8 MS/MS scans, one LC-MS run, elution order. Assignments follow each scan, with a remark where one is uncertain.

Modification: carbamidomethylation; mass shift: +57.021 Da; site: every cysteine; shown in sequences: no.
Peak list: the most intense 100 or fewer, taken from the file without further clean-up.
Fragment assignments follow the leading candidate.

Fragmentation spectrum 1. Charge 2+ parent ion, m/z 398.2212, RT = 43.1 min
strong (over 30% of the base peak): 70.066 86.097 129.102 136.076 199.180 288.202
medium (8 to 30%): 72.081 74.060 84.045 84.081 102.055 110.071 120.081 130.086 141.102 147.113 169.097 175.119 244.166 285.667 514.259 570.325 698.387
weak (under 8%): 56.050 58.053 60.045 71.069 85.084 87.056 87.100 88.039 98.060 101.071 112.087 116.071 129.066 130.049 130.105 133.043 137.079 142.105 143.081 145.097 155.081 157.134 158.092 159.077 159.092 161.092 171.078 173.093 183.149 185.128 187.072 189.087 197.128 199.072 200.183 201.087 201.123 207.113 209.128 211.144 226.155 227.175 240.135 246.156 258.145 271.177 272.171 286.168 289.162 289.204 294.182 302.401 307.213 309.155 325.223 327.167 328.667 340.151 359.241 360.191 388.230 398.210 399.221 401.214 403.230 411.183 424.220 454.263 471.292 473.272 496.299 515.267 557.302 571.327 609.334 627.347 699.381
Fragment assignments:
70.066 imm(P)
129.102 y1-H2O
84.081 imm(K-NH3)
141.102 a2
169.097 b2
74.060 imm(T)
147.113 y1
130.086 y1-NH3
244.166 y2
698.387 y7
226.155 y2-H2O
609.334 y6-H2O
71.069 imm(P) M+1
240.135 b3
627.347 y6
142.105 a2 M+1
98.060 b1
87.056 imm(N)
130.105 y1-H2O M+1
85.084 imm(K-NH3) M+1
Putative peptide: (+26)-AAAPNTPK [0.40]

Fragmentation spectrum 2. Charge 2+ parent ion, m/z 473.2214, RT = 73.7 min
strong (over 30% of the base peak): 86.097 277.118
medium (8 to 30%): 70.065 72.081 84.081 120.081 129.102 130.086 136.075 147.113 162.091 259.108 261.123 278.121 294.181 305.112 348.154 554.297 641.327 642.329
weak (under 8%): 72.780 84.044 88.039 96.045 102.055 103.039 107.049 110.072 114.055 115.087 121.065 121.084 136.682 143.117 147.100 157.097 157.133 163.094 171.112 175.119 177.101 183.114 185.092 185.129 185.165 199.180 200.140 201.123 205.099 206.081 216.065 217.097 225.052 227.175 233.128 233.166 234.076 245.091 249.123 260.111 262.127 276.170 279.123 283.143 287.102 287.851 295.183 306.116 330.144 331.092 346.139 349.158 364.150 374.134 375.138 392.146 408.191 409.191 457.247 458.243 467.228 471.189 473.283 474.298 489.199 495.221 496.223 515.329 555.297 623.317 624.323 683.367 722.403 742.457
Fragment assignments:
277.118 a2
136.075 imm(Y)
294.181 y2
120.081 imm(F)
554.297 y4
641.327 y5
147.113 y1
129.102 y1-H2O
278.121 a2 M+1
305.112 b2
261.123 int. PY
348.154 int. YSP
84.081 imm(K-NH3)
130.086 y1-NH3
70.065 imm(P)
642.329 y5 M+1
233.128 int. PY-CO
457.247 y3
330.144 int. YSP-H2O
185.092 int. SP
555.297 y4 M+1
114.055 a1
295.183 y2 M+1
408.191 int. PYF
276.170 y2-H2O
157.097 int. SP-CO
623.317 y5-H2O
374.134 b3-H2O
495.221 int. SPYF
392.146 b3
287.102 b2-H2O
262.127 int. PY M+1
364.150 a3
349.158 int. YSP M+1
375.138 b3-H2O M+1
409.191 int. PYF M+1
489.199 b4
471.189 b4-H2O
624.323 y5-H2O M+1
88.039 imm(D)
496.223 int. SPYF M+1
306.116 b2 M+1
121.084 imm(F) M+1
279.123 a2 M+2
Putative peptide: (+26)-DYSPYFK [0.85]

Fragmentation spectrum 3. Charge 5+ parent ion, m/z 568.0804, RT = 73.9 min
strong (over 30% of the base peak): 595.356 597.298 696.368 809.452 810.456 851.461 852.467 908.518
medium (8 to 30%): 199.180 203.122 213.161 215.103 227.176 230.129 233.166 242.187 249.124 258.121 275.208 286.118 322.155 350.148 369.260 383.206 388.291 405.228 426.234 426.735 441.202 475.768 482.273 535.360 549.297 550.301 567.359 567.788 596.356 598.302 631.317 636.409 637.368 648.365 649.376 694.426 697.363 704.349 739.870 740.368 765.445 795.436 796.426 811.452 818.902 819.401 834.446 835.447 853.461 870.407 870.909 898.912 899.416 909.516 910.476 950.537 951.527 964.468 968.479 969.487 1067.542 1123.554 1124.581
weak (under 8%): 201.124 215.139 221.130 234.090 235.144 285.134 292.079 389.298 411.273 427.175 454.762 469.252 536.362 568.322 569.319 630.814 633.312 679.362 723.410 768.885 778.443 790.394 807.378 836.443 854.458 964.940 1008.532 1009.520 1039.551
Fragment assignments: none
Putative peptide: no peptide assigned

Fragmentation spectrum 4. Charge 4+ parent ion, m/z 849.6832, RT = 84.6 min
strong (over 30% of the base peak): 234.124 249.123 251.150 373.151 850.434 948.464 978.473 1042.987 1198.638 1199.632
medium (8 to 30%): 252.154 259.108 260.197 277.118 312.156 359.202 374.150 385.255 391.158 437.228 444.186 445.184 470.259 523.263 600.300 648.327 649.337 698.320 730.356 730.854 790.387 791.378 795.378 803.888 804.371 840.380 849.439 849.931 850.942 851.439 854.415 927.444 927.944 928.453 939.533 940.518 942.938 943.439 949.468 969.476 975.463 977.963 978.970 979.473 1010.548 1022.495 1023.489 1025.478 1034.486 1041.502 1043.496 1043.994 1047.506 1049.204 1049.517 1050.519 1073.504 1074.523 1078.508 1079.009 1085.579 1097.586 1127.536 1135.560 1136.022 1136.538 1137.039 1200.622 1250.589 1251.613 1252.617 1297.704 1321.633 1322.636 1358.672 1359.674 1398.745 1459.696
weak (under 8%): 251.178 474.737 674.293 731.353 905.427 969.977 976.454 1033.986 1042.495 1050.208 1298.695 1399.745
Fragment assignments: none
Putative peptide: unidentified

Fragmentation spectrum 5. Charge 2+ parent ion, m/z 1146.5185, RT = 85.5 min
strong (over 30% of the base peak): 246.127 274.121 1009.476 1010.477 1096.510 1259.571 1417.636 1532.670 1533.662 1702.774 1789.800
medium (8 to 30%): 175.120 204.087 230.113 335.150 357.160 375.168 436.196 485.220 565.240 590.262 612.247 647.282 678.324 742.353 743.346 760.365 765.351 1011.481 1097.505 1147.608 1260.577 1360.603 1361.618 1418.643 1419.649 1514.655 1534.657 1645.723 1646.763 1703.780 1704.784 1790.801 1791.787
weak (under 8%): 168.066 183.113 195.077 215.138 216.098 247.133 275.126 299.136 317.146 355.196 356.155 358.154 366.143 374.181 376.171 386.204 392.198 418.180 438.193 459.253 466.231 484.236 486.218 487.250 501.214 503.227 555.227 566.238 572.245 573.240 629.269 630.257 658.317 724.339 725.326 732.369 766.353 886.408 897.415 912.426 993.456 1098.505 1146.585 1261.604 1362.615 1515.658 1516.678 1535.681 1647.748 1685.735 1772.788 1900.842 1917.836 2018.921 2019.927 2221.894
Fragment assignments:
1532.670 y13
1009.476 y8
1533.662 y13 M+1
1417.636 y12
246.127 a2
1096.510 y9
1010.477 y8 M+1
1702.774 y15
1789.800 y16
274.121 b2
1259.571 y10
375.168 b3
565.240 y4
1418.643 y12 M+1
1534.657 y13 M+2
765.351 y6
1790.801 y16 M+1
436.196 y3
1703.780 y15 M+1
1097.505 y9 M+1
357.160 b3-H2O
230.113 int. TQ
1361.618 y11 M+1
1360.603 y11
1260.577 y10 M+1
742.353 b7-H2O
678.324 y5
760.365 b7
485.220 b4-H2O
1419.649 y12 M+2
743.346 b7-NH3
335.150 y2
1704.784 y15 M+2
175.120 y1
1514.655 y13-H2O
647.282 b6
1011.481 y8 M+2
590.262 b5
1515.658 y13-H2O M+1
2018.921 y18
766.353 y6 M+1
629.269 b6-H2O
503.227 b4
376.171 b3 M+1
317.146 int. TQS
572.245 b5-H2O
566.238 y4 M+1
732.369 a7
1362.615 y11 M+2
1098.505 y9 M+2
630.257 b6-NH3
1900.842 y17-NH3
275.126 b2 M+1
386.204 int. QSGI
2019.927 y18 M+1
216.098 int. QS
573.240 b5-NH3
418.180 y3-H2O
1772.788 y16-NH3
247.133 a2 M+1
1685.735 y15-NH3
886.408 y16-H2O²⁺
912.426 y7
215.138 int. LT
299.136 int. TQS-H2O
Putative peptide: CLTQSGIN(deam)GTYSPFSLETCR [0.99]
From protein: Grancalcin (GCA, P28676)

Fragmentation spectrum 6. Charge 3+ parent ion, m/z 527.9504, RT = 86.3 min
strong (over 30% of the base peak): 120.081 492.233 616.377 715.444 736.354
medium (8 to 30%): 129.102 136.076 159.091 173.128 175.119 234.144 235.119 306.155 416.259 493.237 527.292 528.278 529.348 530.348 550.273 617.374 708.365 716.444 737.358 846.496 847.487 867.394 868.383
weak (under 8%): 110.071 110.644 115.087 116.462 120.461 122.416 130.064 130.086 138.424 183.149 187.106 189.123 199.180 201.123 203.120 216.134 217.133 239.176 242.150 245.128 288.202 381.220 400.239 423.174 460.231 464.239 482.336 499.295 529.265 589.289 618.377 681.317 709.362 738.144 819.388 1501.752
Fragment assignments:
616.377 y5
715.444 y6
736.354 b6
492.233 b4
120.081 imm(F)
175.119 y1
235.119 b2
867.394 b7
716.444 y6 M+1
416.259 y3
737.358 b6 M+1
173.128 int. SL-CO
306.155 b3
493.237 b4 M+1
159.091 imm(W)
201.123 int. SL
245.128 int. PF
217.133 int. PF-CO
464.239 a4
589.289 b5
110.071 imm(H)
187.106 int. VS
288.202 y2
242.150 int. LQ
Putative peptide: PHAWPFMVSLQLR [0.99]
From protein: Neutrophil elastase (ELANE, P08246)

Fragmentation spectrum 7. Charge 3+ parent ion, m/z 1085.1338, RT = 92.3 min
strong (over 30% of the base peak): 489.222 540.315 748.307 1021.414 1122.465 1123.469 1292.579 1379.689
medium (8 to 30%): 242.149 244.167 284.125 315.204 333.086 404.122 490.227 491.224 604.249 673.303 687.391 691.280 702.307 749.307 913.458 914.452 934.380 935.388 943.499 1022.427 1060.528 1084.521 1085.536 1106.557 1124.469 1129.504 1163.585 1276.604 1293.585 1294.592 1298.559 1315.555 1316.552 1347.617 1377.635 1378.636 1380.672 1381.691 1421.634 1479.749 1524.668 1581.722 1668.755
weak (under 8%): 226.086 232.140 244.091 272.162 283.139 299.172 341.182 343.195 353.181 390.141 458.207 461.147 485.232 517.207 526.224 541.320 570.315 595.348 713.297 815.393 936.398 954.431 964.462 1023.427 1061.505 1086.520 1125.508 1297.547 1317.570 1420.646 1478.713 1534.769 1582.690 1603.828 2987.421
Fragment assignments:
489.222 y4
1122.465 y10
748.307 y7
1292.579 y12
1021.414 y9
1123.469 y10 M+1
1293.585 y12 M+1
490.227 y4 M+1
934.380 y8
935.388 y8 M+1
749.307 y7 M+1
1022.427 y9 M+1
1316.552 b14 M+1
691.280 y6
1315.555 b14
1124.469 y10 M+2
333.086 int. CDG
404.122 int. CDGA
1294.592 y12 M+2
604.249 y5
242.149 int. LQ
1298.559 b14-H2O M+1
702.307 y13-NH3²⁺
272.162 int. GIT
1297.547 b14-H2O
299.172 int. LQG
1023.427 y9 M+2
936.398 y8 M+2
232.140 y2
461.147 int. CQGD
244.091 b3
390.141 int. TCQ
Putative peptide: GADTCQGDSGGPLVCDGALQGITSWGSDPCGR via the M+2 peak [0.90]
From protein: Kallikrein-8 (KLK8, O60259)

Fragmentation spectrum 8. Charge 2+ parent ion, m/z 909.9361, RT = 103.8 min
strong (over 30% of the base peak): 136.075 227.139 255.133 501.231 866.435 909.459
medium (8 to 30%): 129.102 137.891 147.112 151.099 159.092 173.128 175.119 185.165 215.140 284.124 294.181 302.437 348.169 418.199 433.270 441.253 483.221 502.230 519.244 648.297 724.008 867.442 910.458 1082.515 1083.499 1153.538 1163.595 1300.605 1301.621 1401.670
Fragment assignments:
255.133 b2
227.139 a2
501.231 b4-H2O
866.435 y7
136.075 imm(Y)
129.102 y1-H2O
1082.515 y9
1153.538 y10
648.297 b5-H2O
519.244 b4
147.112 y1
418.199 b3
294.181 y2
867.442 y7 M+1
441.253 y3
502.230 b4-H2O M+1
1300.605 y11
483.221 int. YTFA
1401.670 y12
Putative peptide: (+26)-EVYTFASEPNDVFFK [0.90]
From protein: Collagen alpha-3(VI) chain (COL6A3, P12111)

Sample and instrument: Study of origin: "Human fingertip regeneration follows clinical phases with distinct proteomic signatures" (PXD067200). Source species: Homo sapiens. Recorded for this sample: material: wound fluid; clinical group: fingertip amputation wound; treatment: silicone finger cap. For digestion, trypsin was used. MS/MS acquired on Q Exactive HF.